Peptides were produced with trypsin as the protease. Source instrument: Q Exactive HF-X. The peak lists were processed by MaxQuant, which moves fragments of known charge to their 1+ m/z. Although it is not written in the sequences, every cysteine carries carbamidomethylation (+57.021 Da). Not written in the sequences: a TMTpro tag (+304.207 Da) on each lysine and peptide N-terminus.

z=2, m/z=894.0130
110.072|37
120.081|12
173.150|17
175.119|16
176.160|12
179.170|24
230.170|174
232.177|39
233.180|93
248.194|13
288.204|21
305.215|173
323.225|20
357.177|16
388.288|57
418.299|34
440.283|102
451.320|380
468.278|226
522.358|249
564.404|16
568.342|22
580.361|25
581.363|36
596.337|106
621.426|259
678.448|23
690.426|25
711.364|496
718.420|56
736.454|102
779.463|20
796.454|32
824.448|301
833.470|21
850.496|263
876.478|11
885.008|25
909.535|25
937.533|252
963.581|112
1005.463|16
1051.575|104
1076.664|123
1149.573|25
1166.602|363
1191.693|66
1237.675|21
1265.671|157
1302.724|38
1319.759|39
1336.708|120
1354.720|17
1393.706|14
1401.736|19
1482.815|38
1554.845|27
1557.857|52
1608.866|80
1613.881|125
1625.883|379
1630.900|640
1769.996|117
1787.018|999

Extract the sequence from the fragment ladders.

The uncharged mass of the precursor at m/z 894.0130 (2+) is 1786.011 Da.

Series: y; read from: C-terminus; start: water plus a proton (19.018):
y1 451.320: +432.302 = K(+304.21)
y2 522.358: +71.038 = A
y3 621.426: +99.068 = V
y4 736.454: +115.028 = D
y5 850.496: +114.042 = N
y6 963.581: +113.085 = L/I
y7 1076.664: +113.083 = L/I
y8 1191.693: +115.029 = D
y9 1319.759: +128.066 = Q
How far from the last y ion to MH+? 467.26 = Y with the terminal +304.21

We read the b series from the N-terminus, starting from a proton (1.007):
b1 468.278: +467.271 = Y with the terminal +304.21
b2 596.337: +128.059 = Q
b3 711.364: +115.027 = D
b4 824.448: +113.084 = L/I
b5 937.533: +113.085 = L/I
b6 1051.575: +114.042 = N
b7 1166.602: +115.027 = D
b8 1265.671: +99.069 = V
b9 1336.708: +71.037 = A
(MH+ - H2O) less the final b ion: 432.30 = K(+304.21)

Record: peptide YQDLINDVAK, matched; mass 1786.012 Da, calculated. The steps do not tell L from I, so the letters chosen there are not shown by the ladders.

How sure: high, 99%
Peak annotations: 305.215 = whole tag, 357.177 = internal QDL, 440.283 = a1, 451.320 = y1, 468.278 = b1, 522.358 = y2, 568.342 = a2, 596.337 = b2, 621.426 = y3, 711.364 = b3, 736.454 = y4, 796.454 = a4, 824.448 = b4, 833.470 = y5-NH3, 850.496 = y5, 885.008 = prec-H2O++, 909.535 = a5, 937.533 = b5, 963.581 = y6, 1051.575 = b6, 1076.664 = y7, 1149.573 = b7-NH3, 1166.602 = b7, 1191.693 = y8, 1237.675 = a8, 1265.671 = b8, 1302.724 = y9-NH3, 1319.759 = y9, 1336.708 = b9, 1787.018 = prec